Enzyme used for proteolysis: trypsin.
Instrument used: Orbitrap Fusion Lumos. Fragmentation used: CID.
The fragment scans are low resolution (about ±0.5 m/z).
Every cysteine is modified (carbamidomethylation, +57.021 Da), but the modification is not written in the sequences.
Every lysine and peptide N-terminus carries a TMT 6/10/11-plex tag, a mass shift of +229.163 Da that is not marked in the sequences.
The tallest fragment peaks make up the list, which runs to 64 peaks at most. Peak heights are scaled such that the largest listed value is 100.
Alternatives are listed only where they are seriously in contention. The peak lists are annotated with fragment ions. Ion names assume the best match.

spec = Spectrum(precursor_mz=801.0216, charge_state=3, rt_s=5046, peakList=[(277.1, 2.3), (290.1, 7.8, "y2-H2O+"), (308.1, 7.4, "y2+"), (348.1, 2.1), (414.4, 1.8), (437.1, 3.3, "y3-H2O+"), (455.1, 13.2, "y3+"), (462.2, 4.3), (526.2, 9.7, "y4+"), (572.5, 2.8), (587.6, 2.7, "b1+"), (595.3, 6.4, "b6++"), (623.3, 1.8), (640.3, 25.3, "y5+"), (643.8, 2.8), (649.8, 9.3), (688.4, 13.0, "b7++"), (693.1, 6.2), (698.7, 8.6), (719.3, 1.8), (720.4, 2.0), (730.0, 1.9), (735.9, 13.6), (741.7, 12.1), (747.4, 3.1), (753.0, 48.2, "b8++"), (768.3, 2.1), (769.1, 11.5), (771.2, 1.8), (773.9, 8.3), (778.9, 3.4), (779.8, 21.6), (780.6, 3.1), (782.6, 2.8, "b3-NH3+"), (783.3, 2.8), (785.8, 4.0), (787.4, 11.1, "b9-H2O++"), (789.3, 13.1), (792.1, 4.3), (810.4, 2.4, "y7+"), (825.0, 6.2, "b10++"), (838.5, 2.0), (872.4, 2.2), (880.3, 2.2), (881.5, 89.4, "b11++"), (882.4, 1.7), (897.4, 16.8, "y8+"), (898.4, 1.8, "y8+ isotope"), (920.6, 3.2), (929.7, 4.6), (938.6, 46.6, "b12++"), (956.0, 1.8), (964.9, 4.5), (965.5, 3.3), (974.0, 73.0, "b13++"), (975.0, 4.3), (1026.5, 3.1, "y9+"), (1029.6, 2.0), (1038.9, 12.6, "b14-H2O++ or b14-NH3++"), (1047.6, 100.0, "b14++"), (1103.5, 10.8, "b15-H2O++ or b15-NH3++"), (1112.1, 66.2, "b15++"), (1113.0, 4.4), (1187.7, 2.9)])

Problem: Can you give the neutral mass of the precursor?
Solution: That works out to 2400.043 Da: (m/z − 1.00728) × 3.

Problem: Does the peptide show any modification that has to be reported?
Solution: Yes. Present: oxidation on M14.

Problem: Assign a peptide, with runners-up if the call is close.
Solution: KPDCDDWESGLNAM[+15.9949]EC
Posterior probability: 99%